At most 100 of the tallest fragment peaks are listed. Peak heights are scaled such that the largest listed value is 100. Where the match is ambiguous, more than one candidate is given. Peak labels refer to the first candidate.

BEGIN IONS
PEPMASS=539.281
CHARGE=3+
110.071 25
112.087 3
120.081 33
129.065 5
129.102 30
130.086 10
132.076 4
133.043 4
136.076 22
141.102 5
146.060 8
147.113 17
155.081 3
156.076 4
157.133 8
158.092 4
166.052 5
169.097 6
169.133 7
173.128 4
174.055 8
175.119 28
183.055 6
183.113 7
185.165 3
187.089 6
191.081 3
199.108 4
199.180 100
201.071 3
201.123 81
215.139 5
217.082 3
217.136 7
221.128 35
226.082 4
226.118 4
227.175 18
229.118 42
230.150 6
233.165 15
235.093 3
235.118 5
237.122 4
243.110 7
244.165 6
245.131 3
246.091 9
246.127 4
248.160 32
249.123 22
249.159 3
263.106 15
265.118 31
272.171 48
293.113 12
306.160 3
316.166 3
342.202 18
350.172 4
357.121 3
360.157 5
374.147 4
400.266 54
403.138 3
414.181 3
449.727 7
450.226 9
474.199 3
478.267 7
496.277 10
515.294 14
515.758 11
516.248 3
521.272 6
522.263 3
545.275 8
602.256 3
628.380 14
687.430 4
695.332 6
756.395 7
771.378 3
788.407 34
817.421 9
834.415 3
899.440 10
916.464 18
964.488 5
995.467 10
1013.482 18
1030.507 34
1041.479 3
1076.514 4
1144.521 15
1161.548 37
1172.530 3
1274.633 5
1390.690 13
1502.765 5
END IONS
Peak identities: 175.119 (y1 +R), 272.171 (y2 +P), 400.266 (y3 +K), 515.294 (y4 +D), 628.380 (y5 +I), 788.407 (y6 +C[+57.0215]), 916.464 (y7 +Q), 1030.507 (y8 +N), 515.758 (y8++), 1161.548 (y9 +M), 1274.633 (y10 +I), 695.332 (y11++ +D), 227.175 (b2 +II), 342.202 (b3 +D), 158.092 (y1-NH3), 771.378 (y6-NH3), 899.440 (y7-NH3), 449.727 (y7-H2O++), 450.226 (y7-NH3++), 1013.482 (y8-NH3), 1144.521 (y9-NH3), 199.180 (a2), 201.123 (internal ID-CO), 217.136 (internal IM-CO), 229.118 (internal ID), 243.110 (internal NQ), 245.131 (internal IM), 246.091 (internal MN), 360.157 (internal DIM), 374.147 (internal MNQ), 403.138 (internal NQC[+57.0215]), 474.199 (internal DIMN), 112.087 (imm R-NH3), 133.043 (imm C(cam))
Candidate: IIDIMNQC[+57.0215]IDKPR
Confidence: 99%
PTMs: carbamidomethylation on C8 | Elemental formula: C68H118N20O21S2 | Share of listed intensity explained: 54% | Backbone bonds with an ion: 11 of 12 | Precursor neutral mass: 1614.821 Da | Order taken from the database: none

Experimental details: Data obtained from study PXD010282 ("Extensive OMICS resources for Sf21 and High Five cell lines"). Species listed for the study: Spodoptera frugiperda and Trichoplusia ni. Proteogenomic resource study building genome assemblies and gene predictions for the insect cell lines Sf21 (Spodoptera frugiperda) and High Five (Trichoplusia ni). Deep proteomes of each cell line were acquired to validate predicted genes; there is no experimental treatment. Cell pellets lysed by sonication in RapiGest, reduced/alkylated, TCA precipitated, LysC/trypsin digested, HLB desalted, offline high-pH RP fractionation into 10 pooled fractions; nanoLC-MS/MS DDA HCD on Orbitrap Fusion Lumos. Digested with trypsin. The software merged each recognised isotope cluster into one peak at charge 1.